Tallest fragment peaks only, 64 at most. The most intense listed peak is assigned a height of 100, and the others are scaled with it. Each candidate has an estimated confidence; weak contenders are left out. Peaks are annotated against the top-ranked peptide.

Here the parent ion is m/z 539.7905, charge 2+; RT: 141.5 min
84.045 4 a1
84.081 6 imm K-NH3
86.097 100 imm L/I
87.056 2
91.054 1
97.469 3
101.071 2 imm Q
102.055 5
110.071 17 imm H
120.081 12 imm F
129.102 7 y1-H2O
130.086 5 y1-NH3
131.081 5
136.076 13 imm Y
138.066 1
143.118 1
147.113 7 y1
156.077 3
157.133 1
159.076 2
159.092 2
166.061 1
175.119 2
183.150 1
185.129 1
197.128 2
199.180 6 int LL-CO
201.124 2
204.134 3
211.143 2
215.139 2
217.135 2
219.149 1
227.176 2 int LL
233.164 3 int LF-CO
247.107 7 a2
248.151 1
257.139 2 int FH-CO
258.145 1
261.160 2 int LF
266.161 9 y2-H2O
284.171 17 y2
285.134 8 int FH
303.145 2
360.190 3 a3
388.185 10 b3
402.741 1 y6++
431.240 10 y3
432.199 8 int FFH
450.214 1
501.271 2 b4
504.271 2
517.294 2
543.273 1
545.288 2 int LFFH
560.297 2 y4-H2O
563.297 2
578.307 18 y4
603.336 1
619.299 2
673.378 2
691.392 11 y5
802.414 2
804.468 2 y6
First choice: [Gln->pyro-Glu]-QYLLFFHK
ID confidence: confident, 99%
PTMs: cyclisation to pyroglutamate on the N-terminus | Chemical formula: C56H75N11O11 | Calculated monoisotopic mass: 1077.5648 Da | Precursor error: +1.6 ppm | Share of listed intensity explained: 82% | Bond coverage: 6 of 7 | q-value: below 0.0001 | From protein: Calcium uniporter protein, mitochondrial (Mcu, Q3UMR5) | Residues: 297-304 | Protein's organism: Mus musculus | Observed mass: 1077.566 Da | Order not shown by the fragments: Q1-Y2

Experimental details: Sample origin: Mus musculus. Experimental condition: genotype: wild type. enzyme=trypsin. Instrument and fragmentation method: Q Exactive Plus, HCD.